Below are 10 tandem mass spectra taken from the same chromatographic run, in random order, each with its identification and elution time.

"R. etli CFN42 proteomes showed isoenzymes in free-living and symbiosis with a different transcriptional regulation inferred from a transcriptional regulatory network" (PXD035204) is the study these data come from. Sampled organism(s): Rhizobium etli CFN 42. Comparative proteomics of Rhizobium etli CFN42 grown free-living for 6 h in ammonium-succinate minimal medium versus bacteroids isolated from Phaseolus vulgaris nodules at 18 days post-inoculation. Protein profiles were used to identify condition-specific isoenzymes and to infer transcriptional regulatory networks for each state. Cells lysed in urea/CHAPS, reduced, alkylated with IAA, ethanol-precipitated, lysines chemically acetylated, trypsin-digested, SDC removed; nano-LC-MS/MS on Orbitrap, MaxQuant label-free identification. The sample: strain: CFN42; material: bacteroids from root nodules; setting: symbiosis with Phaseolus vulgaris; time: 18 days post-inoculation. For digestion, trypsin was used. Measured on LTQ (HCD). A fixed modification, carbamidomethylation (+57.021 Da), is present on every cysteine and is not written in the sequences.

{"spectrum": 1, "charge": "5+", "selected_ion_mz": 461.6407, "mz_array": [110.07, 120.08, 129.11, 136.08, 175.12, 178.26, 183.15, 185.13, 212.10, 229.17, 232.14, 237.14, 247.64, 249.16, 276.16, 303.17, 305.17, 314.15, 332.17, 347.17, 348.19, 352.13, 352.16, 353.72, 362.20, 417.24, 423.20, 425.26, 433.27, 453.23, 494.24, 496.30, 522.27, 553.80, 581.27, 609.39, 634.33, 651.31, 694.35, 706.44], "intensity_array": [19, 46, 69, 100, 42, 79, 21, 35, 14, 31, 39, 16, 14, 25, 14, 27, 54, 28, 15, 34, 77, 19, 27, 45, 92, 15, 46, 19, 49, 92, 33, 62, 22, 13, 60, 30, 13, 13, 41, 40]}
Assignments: 175.12 -> y1, 425.26 -> y3, 496.30 -> y4, 609.39 -> y5, 706.44 -> y6, 353.72 -> y6 2+, 237.14 -> b2, 352.16 -> b3, 423.20 -> b4, 212.10 -> b4 2+, 522.27 -> b5, 651.31 -> b6, 110.07 -> immonium H, 136.08 -> immonium Y
Ranked matches: {"VHDAVEVWHYYAGAPLALHR": 0.99}
Elution time: 120.0 minutes

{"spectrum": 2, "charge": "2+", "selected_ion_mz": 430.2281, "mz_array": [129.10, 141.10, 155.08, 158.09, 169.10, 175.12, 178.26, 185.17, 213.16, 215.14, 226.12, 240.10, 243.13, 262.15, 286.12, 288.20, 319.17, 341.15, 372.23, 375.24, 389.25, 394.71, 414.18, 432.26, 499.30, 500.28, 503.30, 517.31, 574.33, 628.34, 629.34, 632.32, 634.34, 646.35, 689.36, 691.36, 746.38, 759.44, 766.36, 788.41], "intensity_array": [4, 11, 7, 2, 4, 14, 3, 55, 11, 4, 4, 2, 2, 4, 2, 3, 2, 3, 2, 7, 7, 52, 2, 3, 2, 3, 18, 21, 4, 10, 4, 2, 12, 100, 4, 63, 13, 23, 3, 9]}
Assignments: 175.12 -> y1, 262.15 -> y2, 375.24 -> y3, 503.30 -> y4, 634.34 -> y5, 691.36 -> y6, 788.41 -> y7, 394.71 -> y7 2+, 169.10 -> b2, 226.12 -> b3, 158.09 -> y1-NH3, 141.10 -> a2, 286.12 -> int PGM, 414.18 -> int PGMQ
Ranked matches: {"APGMQISR": 0.99}
Elution time: 43.1 minutes

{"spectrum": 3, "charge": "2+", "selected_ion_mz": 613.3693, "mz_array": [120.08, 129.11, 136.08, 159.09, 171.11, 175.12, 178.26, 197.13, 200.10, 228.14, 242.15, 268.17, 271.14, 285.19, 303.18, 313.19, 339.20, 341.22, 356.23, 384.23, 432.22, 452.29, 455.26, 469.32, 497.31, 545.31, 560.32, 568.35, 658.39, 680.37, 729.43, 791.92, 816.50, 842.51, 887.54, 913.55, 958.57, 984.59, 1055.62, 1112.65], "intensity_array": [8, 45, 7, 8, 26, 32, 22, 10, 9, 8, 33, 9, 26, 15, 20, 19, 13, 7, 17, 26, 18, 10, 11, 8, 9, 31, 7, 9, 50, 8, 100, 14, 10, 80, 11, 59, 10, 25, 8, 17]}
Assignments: 175.12 -> y1, 303.18 -> y2, 432.22 -> y3, 545.31 -> y4, 658.39 -> y5, 729.43 -> y6, 842.51 -> y7, 913.55 -> y8, 984.59 -> y9, 1055.62 -> y10, 1112.65 -> y11, 171.11 -> b2, 242.15 -> b3, 313.19 -> b4, 384.23 -> b5, 497.31 -> b6, 568.35 -> b7, 285.19 -> a4, 356.23 -> a5, 469.32 -> a6, 200.10 -> int GAA, 271.14 -> int GAAA
Ranked matches: {"LGAAALALIEQR": 0.99}
Elution time: 133.1 minutes

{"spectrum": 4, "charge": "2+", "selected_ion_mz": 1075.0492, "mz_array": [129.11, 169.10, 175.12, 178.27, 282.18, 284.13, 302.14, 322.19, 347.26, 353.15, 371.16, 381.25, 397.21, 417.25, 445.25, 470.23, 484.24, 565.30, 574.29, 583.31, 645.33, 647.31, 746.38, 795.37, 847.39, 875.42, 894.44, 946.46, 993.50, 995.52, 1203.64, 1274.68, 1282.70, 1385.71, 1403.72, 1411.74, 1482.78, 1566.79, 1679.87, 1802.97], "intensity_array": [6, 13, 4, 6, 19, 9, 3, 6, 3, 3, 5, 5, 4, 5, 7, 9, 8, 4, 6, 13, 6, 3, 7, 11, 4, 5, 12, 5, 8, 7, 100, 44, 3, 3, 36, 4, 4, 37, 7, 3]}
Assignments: 175.12 -> y1, 322.19 -> y2, 795.37 -> y6, 894.44 -> y7, 993.50 -> y8, 1203.64 -> y10, 1274.68 -> y11, 1403.72 -> y12, 1566.79 -> y13, 1679.87 -> y14, 302.14 -> b3, 470.23 -> b5, 583.31 -> b6, 746.38 -> b7, 875.42 -> b8, 946.46 -> b9, 1385.71 -> y12-H2O, 169.10 -> b2-H2O, 284.13 -> b3-H2O, 565.30 -> b6-H2O, 282.18 -> int PAL, 371.16 -> int SDPA, 381.25 -> int APIV, 397.21 -> int DPAL, 445.25 -> int PALY, 574.29 -> int PALYE, 645.33 -> int PALYEA
Ranked matches: {"VSDPALYEAPIVVTNEEFR": 0.99}
Elution time: 157.1 minutes

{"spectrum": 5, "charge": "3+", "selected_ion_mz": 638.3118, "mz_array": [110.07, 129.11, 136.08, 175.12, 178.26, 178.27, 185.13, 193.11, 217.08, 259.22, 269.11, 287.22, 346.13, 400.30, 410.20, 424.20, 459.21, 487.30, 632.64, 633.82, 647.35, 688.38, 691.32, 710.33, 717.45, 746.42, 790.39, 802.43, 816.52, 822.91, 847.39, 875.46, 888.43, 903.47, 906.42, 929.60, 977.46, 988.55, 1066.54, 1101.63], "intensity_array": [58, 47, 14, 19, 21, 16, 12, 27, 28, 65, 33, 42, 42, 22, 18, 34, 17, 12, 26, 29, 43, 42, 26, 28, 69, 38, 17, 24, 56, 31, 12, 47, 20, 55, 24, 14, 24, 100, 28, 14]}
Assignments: 175.12 -> y1, 688.38 -> y6, 802.43 -> y7, 903.47 -> y8, 1066.54 -> y9, 822.91 -> y15 2+, 888.43 -> y16 2+, 269.11 -> b2, 710.33 -> b7, 847.39 -> b8, 424.20 -> b8 2+, 632.64 -> p-NH3 3+, 110.07 -> immonium H, 136.08 -> immonium Y
Ranked matches: {"HMGLVGDHYTNPMTLAR": 0.99}
Elution time: 96.9 minutes

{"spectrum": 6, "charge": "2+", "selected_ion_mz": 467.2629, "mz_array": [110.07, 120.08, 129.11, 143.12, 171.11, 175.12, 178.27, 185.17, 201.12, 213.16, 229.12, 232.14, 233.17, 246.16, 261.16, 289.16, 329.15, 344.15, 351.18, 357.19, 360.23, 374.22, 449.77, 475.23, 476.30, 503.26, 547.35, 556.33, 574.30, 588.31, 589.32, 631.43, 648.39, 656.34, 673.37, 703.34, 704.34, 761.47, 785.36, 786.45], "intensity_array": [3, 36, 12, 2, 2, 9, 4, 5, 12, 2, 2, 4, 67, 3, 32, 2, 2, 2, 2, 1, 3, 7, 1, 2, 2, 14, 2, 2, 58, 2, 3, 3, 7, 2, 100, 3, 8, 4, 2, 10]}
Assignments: 175.12 -> y1, 246.16 -> y2, 374.22 -> y3, 503.26 -> y4, 574.30 -> y5, 673.37 -> y6, 786.45 -> y7, 261.16 -> b2, 360.23 -> b3, 357.19 -> y3-NH3, 656.34 -> y6-NH3, 233.17 -> a2, 143.12 -> int VA-CO, 171.11 -> int VA, 185.17 -> int LV-CO, 213.16 -> int LV, 329.15 -> int AEQ, 120.08 -> immonium F
Ranked matches: {"FLVAEQAR": 0.99}
Elution time: 61.9 minutes

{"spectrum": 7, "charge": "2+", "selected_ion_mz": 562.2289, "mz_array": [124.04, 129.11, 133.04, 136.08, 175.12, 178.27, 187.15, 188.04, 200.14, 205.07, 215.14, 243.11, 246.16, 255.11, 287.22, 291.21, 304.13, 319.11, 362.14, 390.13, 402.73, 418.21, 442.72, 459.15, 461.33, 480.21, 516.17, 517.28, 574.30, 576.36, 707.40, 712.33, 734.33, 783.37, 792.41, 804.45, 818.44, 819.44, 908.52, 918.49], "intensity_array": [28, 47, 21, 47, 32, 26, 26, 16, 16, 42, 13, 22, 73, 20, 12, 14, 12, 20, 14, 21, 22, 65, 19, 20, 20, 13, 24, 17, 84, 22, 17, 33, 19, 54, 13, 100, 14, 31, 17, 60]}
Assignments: 175.12 -> y1, 246.16 -> y2, 418.21 -> y4, 517.28 -> y5, 574.30 -> y6, 734.33 -> y7, 390.13 -> b3, 362.14 -> a3, 133.04 -> immonium C(cam), 136.08 -> immonium Y
Ranked matches: {"[Gln->pyro-Glu]-QDYCGVGDAR": 0.99}
Elution time: 72.4 minutes

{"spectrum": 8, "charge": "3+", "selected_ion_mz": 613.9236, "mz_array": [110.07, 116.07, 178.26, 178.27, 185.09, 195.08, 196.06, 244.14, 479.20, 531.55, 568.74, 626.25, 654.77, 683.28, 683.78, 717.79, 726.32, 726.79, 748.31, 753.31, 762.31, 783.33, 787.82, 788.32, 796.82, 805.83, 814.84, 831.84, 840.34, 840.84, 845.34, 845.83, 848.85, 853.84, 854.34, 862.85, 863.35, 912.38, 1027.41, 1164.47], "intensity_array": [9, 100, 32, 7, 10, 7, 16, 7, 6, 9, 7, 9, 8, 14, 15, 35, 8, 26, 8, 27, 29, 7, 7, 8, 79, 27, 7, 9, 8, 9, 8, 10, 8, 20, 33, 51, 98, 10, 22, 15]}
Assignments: 116.07 -> y1, 244.14 -> b2, 726.32 -> b6, 783.33 -> b7, 912.38 -> b8, 1027.41 -> b9, 1164.47 -> b10, 626.25 -> b11 2+, 654.77 -> b12 2+, 683.28 -> b13 2+, 726.79 -> b14 2+, 762.31 -> b15 2+, 805.83 -> b16 2+, 862.85 -> b17 2+, 717.79 -> b14-H2O 2+, 753.31 -> b15-H2O 2+, 796.82 -> b16-H2O 2+, 853.84 -> b17-H2O 2+, 854.34 -> b17-NH3 2+, 110.07 -> immonium H, 683.78 -> b13 2+ M+1, 863.35 -> b17 2+ M+1
Ranked matches: {"SRHESEGEDHSGGSASNP": 0.99}
Elution time: 26.7 minutes

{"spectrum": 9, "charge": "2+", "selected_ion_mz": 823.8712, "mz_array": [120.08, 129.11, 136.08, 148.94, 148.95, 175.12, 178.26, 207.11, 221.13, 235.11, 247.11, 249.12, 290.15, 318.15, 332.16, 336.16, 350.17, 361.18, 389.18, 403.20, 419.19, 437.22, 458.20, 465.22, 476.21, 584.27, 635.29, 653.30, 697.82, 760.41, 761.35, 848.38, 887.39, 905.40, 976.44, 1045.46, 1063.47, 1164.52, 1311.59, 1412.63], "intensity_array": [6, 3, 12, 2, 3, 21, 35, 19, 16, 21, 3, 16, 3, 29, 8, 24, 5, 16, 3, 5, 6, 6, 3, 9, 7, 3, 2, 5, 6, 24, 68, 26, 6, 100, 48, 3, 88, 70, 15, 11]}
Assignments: 175.12 -> y1, 290.15 -> y2, 361.18 -> y3, 476.21 -> y4, 761.35 -> y7, 848.38 -> y8, 905.40 -> y9, 976.44 -> y10, 1063.47 -> y11, 1164.52 -> y12, 1311.59 -> y13, 1412.63 -> y14, 235.11 -> b2, 336.16 -> b3, 584.27 -> b5, 458.20 -> y4-H2O, 887.39 -> y9-H2O, 1045.46 -> y11-H2O, 697.82 -> y14-H2O 2+, 318.15 -> b3-H2O, 465.22 -> b4-H2O, 653.30 -> b6-H2O, 207.11 -> a2, 221.13 -> int TF-CO, 249.12 -> int TF, 332.16 -> int TFT-H2O, 350.17 -> int TFT, 120.08 -> immonium F, 136.08 -> immonium Y
Ranked matches: {"AYTFTSAGSPSTDADR": 0.99}
Elution time: 76.1 minutes

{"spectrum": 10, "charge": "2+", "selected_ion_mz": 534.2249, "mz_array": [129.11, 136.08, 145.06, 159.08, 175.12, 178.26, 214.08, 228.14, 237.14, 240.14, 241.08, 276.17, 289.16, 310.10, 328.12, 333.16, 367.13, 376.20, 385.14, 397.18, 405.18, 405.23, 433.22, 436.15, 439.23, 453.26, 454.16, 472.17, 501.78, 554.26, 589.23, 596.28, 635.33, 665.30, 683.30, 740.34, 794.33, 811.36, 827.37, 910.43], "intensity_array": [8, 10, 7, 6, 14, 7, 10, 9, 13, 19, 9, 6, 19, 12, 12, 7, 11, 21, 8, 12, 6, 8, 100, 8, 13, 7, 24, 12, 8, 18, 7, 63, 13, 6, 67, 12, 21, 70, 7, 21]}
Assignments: 175.12 -> y1, 289.16 -> y3, 376.20 -> y4, 433.22 -> y5, 596.28 -> y6, 740.34 -> y8, 827.37 -> y9, 241.08 -> b2, 328.12 -> b3, 385.14 -> b4, 472.17 -> b5, 665.30 -> y7-H2O, 333.16 -> y7-H2O 2+, 405.18 -> y9-H2O 2+, 310.10 -> b3-H2O, 367.13 -> b4-H2O, 454.16 -> b5-H2O, 145.06 -> int SG, 136.08 -> immonium Y
Ranked matches: {"[Gln->pyro-Glu]-QESGSYGSGGR": 0.99}
Likely interfering peptide: GTVQEDYTR (2+, m/z 534.75): 159.08 -> b2, 276.17 -> y2, 439.23 -> y3, 554.26 -> y4, 683.30 -> y5, 811.36 -> y6, 910.43 -> y7
Elution time: 36.1 minutes